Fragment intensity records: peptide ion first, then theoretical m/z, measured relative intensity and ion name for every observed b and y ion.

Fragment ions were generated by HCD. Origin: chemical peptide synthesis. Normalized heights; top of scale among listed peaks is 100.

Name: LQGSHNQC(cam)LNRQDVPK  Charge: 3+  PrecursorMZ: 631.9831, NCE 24
242.150[15] b2
244.166[23] y2
343.234[8] y3
754.873[8] y12++
776.358[38] b13++
825.892[38] b14++
826.900[100] y14++

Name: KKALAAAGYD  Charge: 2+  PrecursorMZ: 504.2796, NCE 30
134.045[26] y1
257.197[7] b2
297.108[54] y2
327.719[3] b7++
328.234[6] b3
354.130[12] y3
356.229[10] b8++
425.167[8] y4
437.761[16] b9++
441.318[12] b4
496.204[4] y5
512.355[18] b5
567.241[5] y6
583.393[21] b6
654.430[33] b7
711.451[100] b8
874.515[21] b9
879.457[3] y9

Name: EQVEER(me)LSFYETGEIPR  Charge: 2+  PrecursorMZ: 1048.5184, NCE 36
175.119[27] y1
258.108[54] b2
272.172[63] y2
357.177[7] b3
385.256[50] y3
486.219[5] b4
571.320[19] y5
672.367[52] y6
741.391[54] y12++
785.379[6] b6
801.410[13] y7
805.912[100] y13++
964.473[27] y8
983.997[39] y16++
1111.542[31] y9
1132.563[7] b9
1198.574[83] y10
1311.658[57] y11
1424.669[21] b11
1582.738[6] b13
1711.781[31] b14
1824.865[9] b15

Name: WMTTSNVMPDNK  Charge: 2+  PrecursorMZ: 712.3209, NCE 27
147.113[26] y1
261.156[18] y2
318.127[25] b2
376.183[5] y3
473.235[100] y4
604.276[32] y5
703.344[28] y6
817.387[6] y7
820.366[12] b7
904.419[20] y8
1005.467[24] y9
1106.515[84] y10
1237.555[15] y11